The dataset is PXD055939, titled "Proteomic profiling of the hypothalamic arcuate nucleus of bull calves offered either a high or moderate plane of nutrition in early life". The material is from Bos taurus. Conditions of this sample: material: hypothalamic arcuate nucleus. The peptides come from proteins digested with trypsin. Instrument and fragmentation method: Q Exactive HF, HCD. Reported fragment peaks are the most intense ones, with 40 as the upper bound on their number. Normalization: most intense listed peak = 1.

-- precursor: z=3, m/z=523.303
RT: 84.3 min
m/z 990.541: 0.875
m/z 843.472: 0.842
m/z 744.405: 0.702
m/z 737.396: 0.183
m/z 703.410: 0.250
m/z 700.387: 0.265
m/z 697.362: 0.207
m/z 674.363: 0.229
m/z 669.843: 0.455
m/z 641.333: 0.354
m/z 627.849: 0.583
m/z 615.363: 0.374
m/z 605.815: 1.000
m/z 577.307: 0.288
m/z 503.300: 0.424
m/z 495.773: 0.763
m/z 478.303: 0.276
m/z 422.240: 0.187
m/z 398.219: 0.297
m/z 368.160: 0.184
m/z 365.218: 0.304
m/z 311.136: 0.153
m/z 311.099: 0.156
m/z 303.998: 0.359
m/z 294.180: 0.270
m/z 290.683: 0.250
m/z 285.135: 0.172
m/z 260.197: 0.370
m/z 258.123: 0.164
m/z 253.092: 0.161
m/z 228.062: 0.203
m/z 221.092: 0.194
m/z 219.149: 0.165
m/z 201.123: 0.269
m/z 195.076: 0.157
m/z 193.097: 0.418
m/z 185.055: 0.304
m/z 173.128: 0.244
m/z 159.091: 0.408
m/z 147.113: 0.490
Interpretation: LSLPTDLKPDLDIK
ID confidence: 0.90
Alternatives: none in contention
Formula: C71H122N16O23
Theoretical neutral mass: 1566.8869 Da
Cleavages seen: 5 of 13
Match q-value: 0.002
Taxon: Bos taurus
Order taken from the database: L1-S2, P4-K8, P9-D12
Fragment assignments: y_11^2 at 627.849; y_1 at 147.113; y_2 at 260.197; b_2 at 201.123; y_6 at 700.387; a_2 at 173.128
Probable second peptide in the scan: LFHPLEQSIWAVK, 3+, precursor 523.29. Ions: b_3 at 398.219; y_4 at 503.300; y_6 at 703.410; b_6 at 737.396